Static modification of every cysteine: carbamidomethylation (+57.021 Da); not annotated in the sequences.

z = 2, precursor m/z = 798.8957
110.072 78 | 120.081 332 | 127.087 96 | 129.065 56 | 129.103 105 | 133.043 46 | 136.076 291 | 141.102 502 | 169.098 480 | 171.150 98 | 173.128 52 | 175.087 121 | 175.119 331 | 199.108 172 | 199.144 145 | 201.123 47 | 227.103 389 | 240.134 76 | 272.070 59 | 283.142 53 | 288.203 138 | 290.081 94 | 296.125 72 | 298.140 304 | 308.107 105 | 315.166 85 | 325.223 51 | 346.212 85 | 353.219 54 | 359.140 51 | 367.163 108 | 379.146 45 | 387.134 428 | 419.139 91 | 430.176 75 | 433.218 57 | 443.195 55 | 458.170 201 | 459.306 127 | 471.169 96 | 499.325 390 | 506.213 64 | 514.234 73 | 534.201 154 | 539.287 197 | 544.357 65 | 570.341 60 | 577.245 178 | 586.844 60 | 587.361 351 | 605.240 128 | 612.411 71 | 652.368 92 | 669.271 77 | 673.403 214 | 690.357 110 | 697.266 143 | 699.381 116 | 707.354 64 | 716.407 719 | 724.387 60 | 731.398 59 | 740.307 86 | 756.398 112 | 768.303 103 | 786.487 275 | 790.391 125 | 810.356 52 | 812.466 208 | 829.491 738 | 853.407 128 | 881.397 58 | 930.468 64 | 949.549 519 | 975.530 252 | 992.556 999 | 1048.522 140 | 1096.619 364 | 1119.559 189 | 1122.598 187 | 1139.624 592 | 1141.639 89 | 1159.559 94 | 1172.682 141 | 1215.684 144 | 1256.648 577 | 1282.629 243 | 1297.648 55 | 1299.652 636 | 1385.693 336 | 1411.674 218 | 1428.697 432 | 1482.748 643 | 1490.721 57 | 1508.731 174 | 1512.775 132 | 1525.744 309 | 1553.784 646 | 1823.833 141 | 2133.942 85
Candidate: APECFYIEQK(carb)LR
Assignment confidence: 90%
Lower-ranked matches: none found
Calculated monoisotopic mass: 1595.7766 Da | Mass error: +0.1 ppm | Explained intensity: 58% | Observed mass: 1595.777 Da | Residues whose order the peaks leave open: none
Assigned peaks:
120.081,immonium F
133.043,immonium C(cam)
136.076,immonium Y
141.102,a2
169.098,b2
175.119,y1
199.108,internal-PE-CO
227.103,internal-PE
272.070,internal-EC-H2O
288.203,y2
290.081,internal-EC
298.140,b3
308.107,internal-CF
387.134,internal-PEC
430.176,a4
458.170,b4
459.306,y3
471.169,internal-CFY
534.201,internal-PECF
570.341,y4-NH3
577.245,a5
587.361,y4
605.240,b5
697.266,internal-PECFY
699.381,y5-NH3
716.407,y5
740.307,a6
768.303,b6
790.391,precursor-NH3^2
810.356,internal-PECFYI
812.466,y6-NH3
829.491,y6
975.530,y7-NH3
992.556,y7
1122.598,y8-NH3
1139.624,y8
1282.629,y9-NH3
1299.652,y9
1411.674,y10-NH3
1428.697,y10
1508.731,y11-NH3
1525.744,y11

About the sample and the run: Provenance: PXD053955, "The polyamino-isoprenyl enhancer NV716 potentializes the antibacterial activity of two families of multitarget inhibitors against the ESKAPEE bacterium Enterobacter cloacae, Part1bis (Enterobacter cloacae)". Biological source: Enterobacter cloacae. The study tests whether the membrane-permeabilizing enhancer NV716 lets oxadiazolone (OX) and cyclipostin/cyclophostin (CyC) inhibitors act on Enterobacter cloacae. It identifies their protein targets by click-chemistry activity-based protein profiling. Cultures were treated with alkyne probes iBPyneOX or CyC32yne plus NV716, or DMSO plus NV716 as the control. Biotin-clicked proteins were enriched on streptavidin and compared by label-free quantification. Proteolysis: trypsin. Recorded on Q Exactive Plus. Fragment m/z values are singly charged equivalents where a charge could be assigned, and as recorded otherwise.